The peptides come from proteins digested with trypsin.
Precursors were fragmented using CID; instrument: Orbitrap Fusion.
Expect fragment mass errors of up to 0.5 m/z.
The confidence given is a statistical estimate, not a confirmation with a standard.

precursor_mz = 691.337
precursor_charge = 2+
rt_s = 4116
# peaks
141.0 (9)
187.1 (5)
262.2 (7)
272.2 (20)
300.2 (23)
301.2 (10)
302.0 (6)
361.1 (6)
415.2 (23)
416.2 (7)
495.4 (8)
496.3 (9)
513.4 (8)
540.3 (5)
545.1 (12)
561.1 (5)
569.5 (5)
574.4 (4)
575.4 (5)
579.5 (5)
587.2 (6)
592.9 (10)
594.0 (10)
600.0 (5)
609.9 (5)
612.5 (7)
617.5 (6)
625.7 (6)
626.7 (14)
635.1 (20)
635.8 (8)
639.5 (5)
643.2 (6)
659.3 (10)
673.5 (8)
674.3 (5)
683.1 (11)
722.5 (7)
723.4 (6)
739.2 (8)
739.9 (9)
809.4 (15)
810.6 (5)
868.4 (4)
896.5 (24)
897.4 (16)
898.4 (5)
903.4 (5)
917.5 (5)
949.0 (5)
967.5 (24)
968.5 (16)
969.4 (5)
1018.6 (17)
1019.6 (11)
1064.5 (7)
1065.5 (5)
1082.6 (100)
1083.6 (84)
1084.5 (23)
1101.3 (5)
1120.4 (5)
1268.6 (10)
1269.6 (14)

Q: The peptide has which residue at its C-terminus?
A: Lysine (K).

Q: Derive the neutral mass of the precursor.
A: 1380.659 Da, obtained as 2 × (m/z − 1.00728).

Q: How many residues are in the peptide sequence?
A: It contains 12 residues.

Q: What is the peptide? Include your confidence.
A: IWDASSM[Oxidation]TLVDK [secure, 99%]

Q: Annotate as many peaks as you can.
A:
y10 1082.6
y10 iso1 1083.6
y8 896.5
y9 967.5
b3 415.2
b2 300.2
a2 272.2
y11^2 635.1
y8 iso1 897.4
y9 iso1 968.5
y7 809.4
y11 1268.6
b3 iso1 416.2
y2 262.2
y10-18 1064.5
y6 722.5
y3 361.1
y5 575.4
y7 iso1 810.6